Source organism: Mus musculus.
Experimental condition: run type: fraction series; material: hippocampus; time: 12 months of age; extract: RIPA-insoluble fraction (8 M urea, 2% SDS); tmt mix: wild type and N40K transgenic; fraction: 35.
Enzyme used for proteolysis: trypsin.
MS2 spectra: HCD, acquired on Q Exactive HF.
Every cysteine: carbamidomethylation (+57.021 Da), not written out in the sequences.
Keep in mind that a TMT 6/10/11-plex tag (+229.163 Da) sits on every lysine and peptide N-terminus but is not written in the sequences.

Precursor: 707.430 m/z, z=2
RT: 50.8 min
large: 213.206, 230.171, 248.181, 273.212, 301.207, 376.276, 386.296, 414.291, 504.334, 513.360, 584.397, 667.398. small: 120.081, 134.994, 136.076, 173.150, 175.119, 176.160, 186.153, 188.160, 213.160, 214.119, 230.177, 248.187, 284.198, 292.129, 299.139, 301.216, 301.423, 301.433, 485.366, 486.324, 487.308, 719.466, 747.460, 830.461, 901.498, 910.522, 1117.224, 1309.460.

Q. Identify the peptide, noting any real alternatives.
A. ALVAYYQK
Confidence in the match: confident, 99%

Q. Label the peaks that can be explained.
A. [(376.276, "y1+"), (504.334, "y2+"), (667.398, "y3+"), (830.461, "y4+"), (901.498, "y5+"), (301.207, "b1+"), (414.291, "b2+"), (513.360, "b3+"), (584.397, "b4+"), (747.460, "b5+"), (910.522, "b6+"), (486.324, "y2-H2O+"), (487.308, "y2-NH3+"), (273.212, "a1+"), (386.296, "a2+"), (485.366, "a3+"), (719.466, "a5+"), (213.160, "internal-LV"), (284.198, "internal-LVA"), (292.129, "internal-YQ"), (136.076, "Y immonium"), (230.171, "intact tag")]

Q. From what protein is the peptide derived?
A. Small ribosomal subunit protein uS9 (Rps16, P14131), residues 91 to 98.

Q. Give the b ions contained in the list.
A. b1, b2, b3, b4, b5 and b6.